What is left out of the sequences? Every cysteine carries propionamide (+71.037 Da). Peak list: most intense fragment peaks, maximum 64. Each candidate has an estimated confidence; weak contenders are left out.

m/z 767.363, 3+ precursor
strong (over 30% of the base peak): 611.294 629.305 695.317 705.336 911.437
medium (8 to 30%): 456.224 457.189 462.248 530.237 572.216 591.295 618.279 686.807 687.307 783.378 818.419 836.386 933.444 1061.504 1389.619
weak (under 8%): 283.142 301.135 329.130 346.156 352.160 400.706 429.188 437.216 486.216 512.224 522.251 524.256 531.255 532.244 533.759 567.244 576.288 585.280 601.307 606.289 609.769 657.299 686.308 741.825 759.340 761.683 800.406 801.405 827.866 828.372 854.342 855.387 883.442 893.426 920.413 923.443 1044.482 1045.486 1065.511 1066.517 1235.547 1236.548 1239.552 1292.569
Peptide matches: {"SGFHTVPGQPGCQDINECLR": "firm, 99%"}
Modified residues: only the fixed ones; Calculated monoisotopic mass: 2299.0474 Da; Backbone bonds with an ion: 13 of 19; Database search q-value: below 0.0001; From protein: Prolow-density lipoprotein receptor-related protein 1 (LRP1, Q07954); Residues: 3811-3830; Residues the ladder does not order: S1-H4, P7-G8, C18-R20
Peak labels: 695.317 -> y11++, 911.437 -> b9, 629.305 -> b6, 705.336 -> y5, 611.294 -> b6-H2O, 933.444 -> y7, 1061.504 -> y8, 818.419 -> y6, 572.216 -> int(PGCQD), 591.295 -> y4, 687.307 -> y11-NH3++ iso1, 530.237 -> b5, 836.386 -> y14++, 783.378 -> b8, 686.807 -> y11-NH3++, 456.224 -> b9++, 618.279 -> y9++, 1389.619 -> y11, 457.189 -> int(QPGC), 462.248 -> y3, 400.706 -> y6-H2O++, 531.255 -> y8++, 512.224 -> b5-H2O, 1292.569 -> y10, 1066.517 -> b11 iso1, 893.426 -> b9-H2O, 883.442 -> a9, 1065.511 -> b11, 761.683 -> prec-NH3+++, 801.405 -> y6-H2O iso1, 800.406 -> y6-H2O, 329.130 -> int(PGC), 686.308 -> y11-H2O++, 283.142 -> int(PGQ), 1236.548 -> y9 iso1, 741.825 -> b14++, 828.372 -> y14-NH3++ iso1, 522.251 -> y8-H2O++, 1239.552 -> b12, 1235.547 -> y9, 609.769 -> y9-NH3++, 759.340 -> y12++, 1044.482 -> y8-NH3, 601.307 -> a6, 429.188 -> b4, 437.216 -> int(PGQPG), 524.256 -> b11-H2O++, 855.387 -> b16++, 827.866 -> y14-NH3++

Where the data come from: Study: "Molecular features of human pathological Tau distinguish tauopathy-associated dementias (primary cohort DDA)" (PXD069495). The sample material stems from Homo sapiens. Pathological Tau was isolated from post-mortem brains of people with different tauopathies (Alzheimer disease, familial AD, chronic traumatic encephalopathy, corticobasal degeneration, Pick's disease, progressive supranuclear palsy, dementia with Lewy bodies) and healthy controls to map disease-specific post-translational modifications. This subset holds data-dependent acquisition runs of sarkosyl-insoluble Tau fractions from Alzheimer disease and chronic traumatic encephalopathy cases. Experimental condition: material: cerebral cortex; clinical group: chronic traumatic encephalopathy; extract: sarkosyl-insoluble fraction. Digestion of the proteins employed trypsin. Instrument for these spectra: timsTOF Pro.